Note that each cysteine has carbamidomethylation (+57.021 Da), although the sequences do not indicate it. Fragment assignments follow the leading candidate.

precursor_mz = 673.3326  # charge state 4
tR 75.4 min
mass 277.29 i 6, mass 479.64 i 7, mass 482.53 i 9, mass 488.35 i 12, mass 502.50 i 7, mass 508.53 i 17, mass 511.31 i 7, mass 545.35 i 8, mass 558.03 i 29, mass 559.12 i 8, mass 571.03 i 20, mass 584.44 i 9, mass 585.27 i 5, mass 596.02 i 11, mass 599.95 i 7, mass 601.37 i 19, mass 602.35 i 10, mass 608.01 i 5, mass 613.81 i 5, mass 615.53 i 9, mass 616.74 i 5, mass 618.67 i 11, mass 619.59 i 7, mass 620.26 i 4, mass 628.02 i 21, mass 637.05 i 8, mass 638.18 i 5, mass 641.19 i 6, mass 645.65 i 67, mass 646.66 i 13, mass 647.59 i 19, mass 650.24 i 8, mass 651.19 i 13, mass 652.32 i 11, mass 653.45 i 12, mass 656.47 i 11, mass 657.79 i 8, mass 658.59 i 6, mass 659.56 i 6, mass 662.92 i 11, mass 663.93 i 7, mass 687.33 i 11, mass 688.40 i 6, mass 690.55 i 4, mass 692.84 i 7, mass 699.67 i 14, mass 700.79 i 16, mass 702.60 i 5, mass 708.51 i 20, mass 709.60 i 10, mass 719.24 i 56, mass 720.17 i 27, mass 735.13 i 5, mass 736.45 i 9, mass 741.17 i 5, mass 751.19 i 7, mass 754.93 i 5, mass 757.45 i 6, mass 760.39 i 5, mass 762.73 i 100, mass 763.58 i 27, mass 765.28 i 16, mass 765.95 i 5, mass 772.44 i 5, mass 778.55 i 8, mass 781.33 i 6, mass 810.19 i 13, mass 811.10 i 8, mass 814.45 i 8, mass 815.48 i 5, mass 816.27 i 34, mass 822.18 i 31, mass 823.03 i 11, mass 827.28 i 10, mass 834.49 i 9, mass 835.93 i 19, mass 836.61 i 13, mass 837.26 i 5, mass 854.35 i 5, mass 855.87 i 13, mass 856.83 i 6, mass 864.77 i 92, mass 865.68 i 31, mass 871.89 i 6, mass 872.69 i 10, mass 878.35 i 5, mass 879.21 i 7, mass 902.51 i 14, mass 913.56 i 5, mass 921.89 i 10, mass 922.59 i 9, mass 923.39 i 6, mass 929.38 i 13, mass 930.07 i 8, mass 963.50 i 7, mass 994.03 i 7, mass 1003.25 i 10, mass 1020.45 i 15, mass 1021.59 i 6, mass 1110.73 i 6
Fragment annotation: y10^2 596.02, b11^2 628.02, y11^2 645.65, b6 687.33, b6 isotope 688.40, y12^2 719.24, y13^2 762.73, y21^3 822.18, b7 834.49, y14^2 835.93, y15^2 864.77, y16^2 929.38, b8 963.50, b9 1020.45, b9 isotope 1021.59
Possible sequences:
1. NIDQSEFEGFSFVNSEFLKPEVK (0.99)
Theoretical neutral mass: 2689.2912 Da
Precursor error: +3.8 ppm
Matched intensity: 35%
Backbone bonds with an ion: 9 of 22
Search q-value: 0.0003
Protein match: Isoform Beta-II of Protein kinase C beta type (Prkcb, P68404-2)
Organism: Mus musculus
Neutral mass: 2689.301 Da
Order not shown by the fragments: N1-I2, D3-E6, N14-K23

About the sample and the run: Sample organism: Mus musculus. Protease for the digest: trypsin. MS/MS on LTQ Orbitrap, fragmentation by CID. Expect fragment mass errors of up to 0.5 m/z.